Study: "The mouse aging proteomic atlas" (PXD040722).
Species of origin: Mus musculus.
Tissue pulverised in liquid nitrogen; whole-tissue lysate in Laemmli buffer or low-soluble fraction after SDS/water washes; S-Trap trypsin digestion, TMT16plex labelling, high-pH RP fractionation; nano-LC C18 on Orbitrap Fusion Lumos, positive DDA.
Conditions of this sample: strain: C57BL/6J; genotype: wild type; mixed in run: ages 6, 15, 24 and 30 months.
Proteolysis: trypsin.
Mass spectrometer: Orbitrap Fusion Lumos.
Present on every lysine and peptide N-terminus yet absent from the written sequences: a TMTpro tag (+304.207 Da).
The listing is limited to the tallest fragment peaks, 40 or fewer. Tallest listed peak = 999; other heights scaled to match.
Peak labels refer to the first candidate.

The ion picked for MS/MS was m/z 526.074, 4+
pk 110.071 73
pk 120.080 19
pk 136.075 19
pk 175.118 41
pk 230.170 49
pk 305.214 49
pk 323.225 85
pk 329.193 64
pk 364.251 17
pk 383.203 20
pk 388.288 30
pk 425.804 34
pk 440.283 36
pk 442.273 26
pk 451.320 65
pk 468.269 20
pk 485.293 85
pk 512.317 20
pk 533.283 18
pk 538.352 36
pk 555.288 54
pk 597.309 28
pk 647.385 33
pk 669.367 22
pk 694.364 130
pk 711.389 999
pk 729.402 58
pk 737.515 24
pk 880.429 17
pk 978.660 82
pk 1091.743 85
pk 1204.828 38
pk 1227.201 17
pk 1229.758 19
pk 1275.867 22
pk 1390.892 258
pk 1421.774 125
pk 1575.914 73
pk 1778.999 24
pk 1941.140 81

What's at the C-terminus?
Arginine, symbol R.

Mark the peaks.
175.118 [y1]; 329.193 [y3]; 485.293 [y4]; 711.389 [y6]; 737.515 [b1]; 425.804 [b2++]; 978.660 [b3]; 1091.743 [b4]; 1204.828 [b5]; 1275.867 [b6]; 1390.892 [b7]; 468.269 [y4-NH3]; 597.309 [y5-NH3]; 694.364 [y6-NH3]; 880.429 [y8-NH3]; 383.203 [int(PER)]; 305.214 [tag ion]

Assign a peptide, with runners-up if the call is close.
  KLQLIADPERPGR [99%]

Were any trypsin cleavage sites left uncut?
Missed sites: 1, after K1.

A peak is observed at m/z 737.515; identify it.
The peak at m/z 737.515 comes from b1, that is, the first residue (K), charge 1+.

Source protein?
Sharpin (Sharpin, Q91WA6), residues 42 to 54.

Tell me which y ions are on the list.
y1, y3, y4 and y6.